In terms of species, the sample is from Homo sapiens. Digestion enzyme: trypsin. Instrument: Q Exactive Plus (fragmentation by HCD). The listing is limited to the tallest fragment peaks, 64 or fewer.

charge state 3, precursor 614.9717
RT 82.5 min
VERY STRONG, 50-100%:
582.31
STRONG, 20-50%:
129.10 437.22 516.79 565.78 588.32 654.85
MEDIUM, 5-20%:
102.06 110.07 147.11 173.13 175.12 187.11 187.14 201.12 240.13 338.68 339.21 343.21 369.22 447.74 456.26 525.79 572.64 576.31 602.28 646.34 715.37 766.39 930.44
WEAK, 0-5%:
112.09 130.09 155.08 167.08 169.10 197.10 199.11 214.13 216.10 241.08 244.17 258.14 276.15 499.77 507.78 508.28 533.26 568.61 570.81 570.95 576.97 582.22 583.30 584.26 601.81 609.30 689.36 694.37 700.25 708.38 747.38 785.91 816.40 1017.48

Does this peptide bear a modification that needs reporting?
Yes: phosphorylation on S5.

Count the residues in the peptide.
Number of residues: 18.

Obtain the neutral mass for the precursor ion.
M = (m/z − 1.00728) × 3 = 1841.893 Da.

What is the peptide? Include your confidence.
- GRGPS(ph)PAAASPEGSPLRR (confidence 99%)

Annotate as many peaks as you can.
582.31 -> parent-H3PO4+++, 654.85 -> y13++, 437.22 -> b5-H3PO4, 175.12 -> y1, 343.21 -> y6++, 102.06 -> imm(E), 456.26 -> y8++, 766.39 -> y16-H3PO4++, 338.68 -> b8-H3PO4++, 447.74 -> y8-NH3++, 646.34 -> y13-NH3++, 240.13 -> int PAA, 214.13 -> b2, 112.09 -> imm(R-NH3), 785.91 -> b17-H3PO4++, 169.10 -> int PA, 499.77 -> y9++, 570.81 -> y11++, 197.10 -> b2-NH3, 155.08 -> int GP, 689.36 -> y14-H3PO4++

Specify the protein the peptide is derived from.
GEM-interacting protein (GMIP, Q9P107), residues 910 to 927.

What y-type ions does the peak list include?
y1, y6, y8, y9, y11 and y13.

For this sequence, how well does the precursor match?
Since the calculated m/z is 614.9705, the error works out to +1.9 ppm.

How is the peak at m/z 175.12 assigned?
mz=175.12; ion=y1; description=the last residue (R), charge 1+